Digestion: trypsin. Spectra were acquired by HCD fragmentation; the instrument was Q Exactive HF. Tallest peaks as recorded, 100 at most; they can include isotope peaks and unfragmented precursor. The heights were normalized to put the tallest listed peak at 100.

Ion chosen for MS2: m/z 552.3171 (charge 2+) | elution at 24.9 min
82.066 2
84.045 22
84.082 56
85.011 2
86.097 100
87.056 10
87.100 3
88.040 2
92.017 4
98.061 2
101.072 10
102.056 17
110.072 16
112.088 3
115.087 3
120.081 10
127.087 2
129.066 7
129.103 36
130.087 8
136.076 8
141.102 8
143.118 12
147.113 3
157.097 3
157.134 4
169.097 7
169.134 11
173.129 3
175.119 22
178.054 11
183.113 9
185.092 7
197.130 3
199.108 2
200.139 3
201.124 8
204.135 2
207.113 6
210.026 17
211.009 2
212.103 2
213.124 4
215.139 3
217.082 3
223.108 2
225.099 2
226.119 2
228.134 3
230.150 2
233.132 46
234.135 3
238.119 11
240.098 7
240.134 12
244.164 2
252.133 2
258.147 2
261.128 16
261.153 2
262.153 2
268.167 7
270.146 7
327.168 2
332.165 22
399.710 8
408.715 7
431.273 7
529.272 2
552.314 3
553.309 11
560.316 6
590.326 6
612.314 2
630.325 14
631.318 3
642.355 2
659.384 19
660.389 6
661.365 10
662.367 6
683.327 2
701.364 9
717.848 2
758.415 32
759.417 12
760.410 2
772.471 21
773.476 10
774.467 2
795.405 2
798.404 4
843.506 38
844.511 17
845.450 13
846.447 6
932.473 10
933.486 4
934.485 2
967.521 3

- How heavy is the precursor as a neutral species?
  With 1.00728 as the proton mass, (m/z − 1.00728) × 2 = 1102.620 Da.

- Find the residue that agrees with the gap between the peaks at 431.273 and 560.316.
  For a gap of 129.043, the match is glutamate (E), with residue mass 129.043.

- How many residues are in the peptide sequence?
  It contains 10 residues.

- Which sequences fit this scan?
  M(+15.99)IALVEGAKR
Confidence in the match: 99%

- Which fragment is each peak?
  84.05 E-H2O immonium
84.08 K-NH3 immonium
86.10 L/I immonium
87.10 L/I immonium 13C
102.06 E immonium
112.09 R-NH3 immonium
175.12 y1
197.13 b2-CH4SO
233.13 a2
234.14 a2 13C
261.13 b2
268.17 b3-CH4SO
332.17 b3
431.27 y4
552.31 p 2+
560.32 y5
642.36 y6-NH3
659.38 y6
660.39 y6 13C
772.47 y7
773.48 y7 13C
843.51 y8
844.51 y8 13C

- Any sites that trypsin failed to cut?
  The chain stayed uncut after K9, which makes 1.